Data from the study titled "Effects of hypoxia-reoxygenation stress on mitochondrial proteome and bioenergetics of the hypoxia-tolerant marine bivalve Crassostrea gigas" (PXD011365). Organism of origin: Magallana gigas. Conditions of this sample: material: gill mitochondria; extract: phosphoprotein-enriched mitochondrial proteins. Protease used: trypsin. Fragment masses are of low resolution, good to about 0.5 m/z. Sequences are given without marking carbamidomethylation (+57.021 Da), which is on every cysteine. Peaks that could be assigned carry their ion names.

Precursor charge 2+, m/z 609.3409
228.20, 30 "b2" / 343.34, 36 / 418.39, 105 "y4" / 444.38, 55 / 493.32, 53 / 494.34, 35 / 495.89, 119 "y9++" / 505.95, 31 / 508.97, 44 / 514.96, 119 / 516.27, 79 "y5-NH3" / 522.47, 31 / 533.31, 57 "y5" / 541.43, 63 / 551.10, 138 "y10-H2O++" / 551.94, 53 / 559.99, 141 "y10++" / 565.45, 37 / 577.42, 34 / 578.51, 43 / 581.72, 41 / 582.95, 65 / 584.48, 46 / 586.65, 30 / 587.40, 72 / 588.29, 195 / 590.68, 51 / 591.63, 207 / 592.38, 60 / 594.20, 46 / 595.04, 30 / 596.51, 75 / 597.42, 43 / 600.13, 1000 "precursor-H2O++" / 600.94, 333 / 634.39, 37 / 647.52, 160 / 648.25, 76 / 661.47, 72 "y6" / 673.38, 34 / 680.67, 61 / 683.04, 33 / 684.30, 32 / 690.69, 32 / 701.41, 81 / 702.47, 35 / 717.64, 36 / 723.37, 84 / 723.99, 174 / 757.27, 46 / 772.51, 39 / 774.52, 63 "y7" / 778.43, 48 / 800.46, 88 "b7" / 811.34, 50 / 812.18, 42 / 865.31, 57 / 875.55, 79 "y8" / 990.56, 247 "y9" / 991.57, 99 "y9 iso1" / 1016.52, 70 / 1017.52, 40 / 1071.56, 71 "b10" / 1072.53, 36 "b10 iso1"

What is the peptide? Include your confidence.
VQDTLKDSLAK - confident

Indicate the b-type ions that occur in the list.
b2, b7 and b10.

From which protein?
Formin-binding protein 1-like protein (A0A8W8KZG0), residues 122 to 132.